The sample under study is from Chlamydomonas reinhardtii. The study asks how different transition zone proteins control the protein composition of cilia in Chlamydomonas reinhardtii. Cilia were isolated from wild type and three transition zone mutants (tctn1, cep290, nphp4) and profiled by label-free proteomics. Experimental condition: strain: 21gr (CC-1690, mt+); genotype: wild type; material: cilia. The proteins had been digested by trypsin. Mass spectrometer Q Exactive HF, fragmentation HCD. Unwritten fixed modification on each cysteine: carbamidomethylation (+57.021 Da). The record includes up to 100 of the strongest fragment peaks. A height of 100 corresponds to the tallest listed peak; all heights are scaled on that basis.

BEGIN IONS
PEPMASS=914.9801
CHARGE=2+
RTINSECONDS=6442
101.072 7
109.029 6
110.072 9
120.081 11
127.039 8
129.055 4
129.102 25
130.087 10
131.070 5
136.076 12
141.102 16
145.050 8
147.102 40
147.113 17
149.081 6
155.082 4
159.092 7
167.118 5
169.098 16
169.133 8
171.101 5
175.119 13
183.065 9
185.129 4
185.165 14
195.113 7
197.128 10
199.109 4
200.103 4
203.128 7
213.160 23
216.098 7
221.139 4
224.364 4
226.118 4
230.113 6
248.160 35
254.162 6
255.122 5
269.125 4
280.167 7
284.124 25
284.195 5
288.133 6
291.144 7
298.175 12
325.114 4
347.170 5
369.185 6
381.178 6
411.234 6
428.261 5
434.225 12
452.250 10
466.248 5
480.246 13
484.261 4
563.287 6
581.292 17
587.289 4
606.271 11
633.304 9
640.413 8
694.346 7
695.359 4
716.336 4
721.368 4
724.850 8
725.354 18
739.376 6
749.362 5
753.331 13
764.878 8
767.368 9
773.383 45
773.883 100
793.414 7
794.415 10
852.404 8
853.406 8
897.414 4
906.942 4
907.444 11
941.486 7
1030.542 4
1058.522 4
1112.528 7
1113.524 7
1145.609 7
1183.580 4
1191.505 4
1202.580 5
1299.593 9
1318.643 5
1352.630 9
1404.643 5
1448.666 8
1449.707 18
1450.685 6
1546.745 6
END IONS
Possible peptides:
  VLAPPGGGSQIVFGDADTK (99%)
Elemental formula: C81H129N21O27 | Calculated mass: 1827.9367 Da | Share of listed intensity explained: 27% | Backbone bonds with an ion: 9 of 18 | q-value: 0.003 | Source protein: SAP domain-containing protein (CHLRE_09g394065v5, A8J0A0) | Position in protein: 104-122 | Precursor neutral mass: 1827.946 Da | Order not shown by the fragments: V1-L2, P5-I11, G14-D15, A16-D17
Peaks accounted for:
| m/z | ion |
|---|---|
| 147.11 | y1 |
| 248.16 | y2 |
| 434.23 | y4 |
| 606.27 | y6 |
| 753.33 | y7 |
| 852.40 | y8 |
| 724.85 | y15 2+ |
| 773.38 | y16 2+ |
| 213.16 | b2 |
| 284.20 | b3 |
| 129.10 | y1-H2O |
| 130.09 | y1-NH3 |
| 716.34 | y15-NH3 2+ |
| 764.88 | y16-NH3 2+ |
| 185.17 | a2 |
| 269.13 | internal PGGG |
| 101.07 | Q immonium |
| 120.08 | F immonium |
| 853.41 | y8 isotope |